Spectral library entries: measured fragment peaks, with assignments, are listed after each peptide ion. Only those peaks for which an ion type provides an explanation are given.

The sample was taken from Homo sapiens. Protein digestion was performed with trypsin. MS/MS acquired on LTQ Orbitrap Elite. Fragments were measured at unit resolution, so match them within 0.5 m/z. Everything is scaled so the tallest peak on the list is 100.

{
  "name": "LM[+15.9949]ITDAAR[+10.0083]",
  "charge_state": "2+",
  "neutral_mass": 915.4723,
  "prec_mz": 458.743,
  "mz_array": [185.07, 238.05, 261.07, 327.16, 374.14, 442.15, 449.63, 543.28, 544.28, 656.41, 657.57, 803.43],
  "intensity_array": [11, 9, 13, 6, 6, 14, 100, 16, 4, 43, 11, 3],
  "label": ["y1", "y2-H2O", "b2", "y3", "b3", "y4", "parent-H2O^2", "y5", "y5 isotope", "y6", "y6 isotope", "y7"]
}
Reliability: 0.99